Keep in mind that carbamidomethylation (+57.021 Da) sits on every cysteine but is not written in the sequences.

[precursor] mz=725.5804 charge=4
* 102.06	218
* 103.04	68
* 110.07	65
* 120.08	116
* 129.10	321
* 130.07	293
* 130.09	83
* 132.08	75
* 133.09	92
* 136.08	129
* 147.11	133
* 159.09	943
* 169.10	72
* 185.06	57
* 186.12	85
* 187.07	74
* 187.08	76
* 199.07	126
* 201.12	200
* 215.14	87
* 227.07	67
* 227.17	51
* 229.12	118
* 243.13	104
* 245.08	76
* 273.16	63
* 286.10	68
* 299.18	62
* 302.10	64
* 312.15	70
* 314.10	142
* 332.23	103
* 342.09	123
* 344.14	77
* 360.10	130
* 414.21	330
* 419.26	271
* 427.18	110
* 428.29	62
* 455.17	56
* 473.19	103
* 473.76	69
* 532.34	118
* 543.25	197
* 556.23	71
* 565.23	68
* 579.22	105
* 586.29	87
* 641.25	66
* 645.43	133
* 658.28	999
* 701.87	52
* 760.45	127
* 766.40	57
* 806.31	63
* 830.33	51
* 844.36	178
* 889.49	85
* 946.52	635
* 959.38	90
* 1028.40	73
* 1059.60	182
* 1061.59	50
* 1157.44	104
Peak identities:
147.11  y1 +K
332.23  y3 +GK
419.26  y4 +S
532.34  y5 +L
645.43  y6 +L
760.45  y7 +D
889.49  y8 +E
946.52  y9 +G
473.76  y9++
1059.60  y10 +L
701.87  y13++ +DDL
766.40  y14++ +E
299.18  b3 +RAA
414.21  b4 +D
543.25  b5 +E
658.28  b6 +D
844.36  b7 +W
959.38  b8 +D
129.10  y1-H2O
130.09  y1-NH3
641.25  b6-NH3
1028.40  b9-H3PO4
1157.44  b10-H3PO4
579.22  b10-H3PO4++
186.12  internal GK
201.12  internal LS
215.14  internal EL-CO
227.07  internal DE-H2O
227.17  internal LL
229.12  internal DL
243.13  internal EL
245.08  internal DE
273.16  internal SGK
302.10  internal GED
342.09  internal DED-H2O
344.14  internal DDL
360.10  internal DED
473.19  internal LEDD
102.06  immonium E
159.09  immonium W
Best candidate: RAADEDWDS[Phospho]ELEDDLLGEDLLSGKK
Reliability: 99%
Elemental formula: C119H188N31O51P
Precursor error: +4.0 ppm
Share of listed intensity explained: 77%
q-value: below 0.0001
Source protein: RNA-binding protein 33 (RBM33, Q96EV2)
Residues: 33-57
Observed mass: 2898.292 Da
Stretches of unproven order: R1-A3, S9-L11, D13-L15, G23-K24

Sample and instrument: Sample: Homo sapiens. Conditions of this sample: health: multiple myeloma; strain: AMO-1; extract: phosphopeptide enrichment (Fe3+-IMAC). The proteins underwent trypsin digestion. Spectra from Q Exactive Plus, fragmentation method HCD.